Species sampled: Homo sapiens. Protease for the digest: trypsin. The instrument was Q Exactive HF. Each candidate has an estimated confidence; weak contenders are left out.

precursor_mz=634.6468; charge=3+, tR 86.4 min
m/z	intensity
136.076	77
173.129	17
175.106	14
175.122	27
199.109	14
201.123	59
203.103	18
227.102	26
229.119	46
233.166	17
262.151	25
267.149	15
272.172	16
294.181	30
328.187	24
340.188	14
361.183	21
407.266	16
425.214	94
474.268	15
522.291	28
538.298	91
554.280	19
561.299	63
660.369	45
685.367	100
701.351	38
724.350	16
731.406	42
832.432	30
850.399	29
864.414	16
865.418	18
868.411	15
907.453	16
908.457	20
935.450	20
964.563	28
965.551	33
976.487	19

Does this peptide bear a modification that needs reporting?
No, none to report.

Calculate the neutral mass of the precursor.
Multiplying (m/z − 1.00728) by 3 gives a neutral mass of 1900.919 Da.

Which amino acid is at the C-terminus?
R = arginine.

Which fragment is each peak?
262.151 y2 +SR, 425.214 y3 +Y, 538.298 y4 +L, 685.367 y5 +F, 832.432 y6 +F, 976.487 y8 +GS, 203.103 b2 +TT, 175.106 a2, 294.181 internal PPV, 328.187 internal VLD, 407.266 internal PPVL, 522.291 internal PPVLD, 136.076 Imm-Y

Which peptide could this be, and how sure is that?
TTPPVLDSDGSFFLYSR - high, 99%

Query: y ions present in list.
y2, y3, y4, y5, y6 and y8.

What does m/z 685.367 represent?
The peak at m/z 685.367 is assigned to y5, which represents the last 5 residues (FLYSR), charge 1+.